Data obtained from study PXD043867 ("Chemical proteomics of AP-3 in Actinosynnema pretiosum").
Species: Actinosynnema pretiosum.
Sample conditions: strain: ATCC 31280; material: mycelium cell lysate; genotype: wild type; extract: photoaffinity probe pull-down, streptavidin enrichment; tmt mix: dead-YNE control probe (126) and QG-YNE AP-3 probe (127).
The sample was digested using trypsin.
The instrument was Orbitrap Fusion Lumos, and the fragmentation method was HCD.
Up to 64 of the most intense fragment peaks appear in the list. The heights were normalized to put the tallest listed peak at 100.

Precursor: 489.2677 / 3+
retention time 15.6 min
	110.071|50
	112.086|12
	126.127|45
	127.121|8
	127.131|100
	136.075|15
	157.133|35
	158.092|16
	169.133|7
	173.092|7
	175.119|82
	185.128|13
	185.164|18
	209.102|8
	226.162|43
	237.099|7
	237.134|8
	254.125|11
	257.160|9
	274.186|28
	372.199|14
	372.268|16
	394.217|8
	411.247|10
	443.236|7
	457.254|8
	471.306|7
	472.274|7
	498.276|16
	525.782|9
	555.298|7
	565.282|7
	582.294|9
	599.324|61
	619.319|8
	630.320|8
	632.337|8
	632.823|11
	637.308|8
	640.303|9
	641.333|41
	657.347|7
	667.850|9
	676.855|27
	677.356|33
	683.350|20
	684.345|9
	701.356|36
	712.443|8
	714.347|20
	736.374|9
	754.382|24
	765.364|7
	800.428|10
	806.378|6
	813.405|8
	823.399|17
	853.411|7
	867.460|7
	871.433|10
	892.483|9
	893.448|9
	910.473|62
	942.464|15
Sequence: LATNRPVDTSHVR
Posterior probability: 99%
Modifications: none
Chemical formula: C61H104N22O20
Calculated monoisotopic mass: 1464.7797 Da
Mass error: +1.1 ppm
Taxon: Actinosynnema pretiosum
Precursor neutral mass: 1464.781 Da
Annotated peaks:
110.071,imm(H)
112.086,imm(R-NH3)
157.133,a2
158.092,y1-NH3
173.092,internal AT
175.119,y1
185.128,b2
237.134,internal HV
257.160,y2-NH3
274.186,y2
372.199,internal TNR
394.217,y3-NH3
411.247,y3
443.236,internal ATNR
498.276,y4
582.294,y5-NH3
599.324,y5
632.337,y11-H2O++
632.823,y11-NH3++
641.333,y11++
667.850,y12-H2O++
676.855,y12++
677.356,y12++ isotope
714.347,y6
813.405,y7
867.460,b8
893.448,y8-NH3
910.473,y8